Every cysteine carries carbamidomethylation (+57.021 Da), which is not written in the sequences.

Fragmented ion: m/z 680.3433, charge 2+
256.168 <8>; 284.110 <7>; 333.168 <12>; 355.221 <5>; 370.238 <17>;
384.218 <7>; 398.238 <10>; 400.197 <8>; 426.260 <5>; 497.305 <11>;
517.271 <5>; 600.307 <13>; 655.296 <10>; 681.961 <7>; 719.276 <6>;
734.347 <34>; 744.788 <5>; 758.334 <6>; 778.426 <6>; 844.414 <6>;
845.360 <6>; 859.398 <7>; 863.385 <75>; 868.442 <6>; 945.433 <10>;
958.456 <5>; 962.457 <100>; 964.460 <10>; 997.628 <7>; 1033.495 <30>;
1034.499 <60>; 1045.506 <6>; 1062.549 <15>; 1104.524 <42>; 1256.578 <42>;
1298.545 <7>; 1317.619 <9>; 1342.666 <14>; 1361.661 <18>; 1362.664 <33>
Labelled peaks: 256.168 [b3] | 398.238 [b5] | 497.305 [b6] | 600.307 [y12-H2O++] | 734.347 [y7] | 863.385 [y8] | 945.433 [y9-NH3] | 962.457 [y9] | 1033.495 [y10] | 1104.524 [y11]
Assignment: AALAAVEGCALGEK - 0.90
Measured neutral mass: 1358.672 Da

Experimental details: The biological material was derived from Periconia digitata. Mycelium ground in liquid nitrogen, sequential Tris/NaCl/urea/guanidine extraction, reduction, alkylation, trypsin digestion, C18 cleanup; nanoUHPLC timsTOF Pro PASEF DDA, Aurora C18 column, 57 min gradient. Conditions of this sample: strain: Y3 (CNCM I-4278); material: mycelium. Protease used: trypsin. Recorded on timsTOF Pro.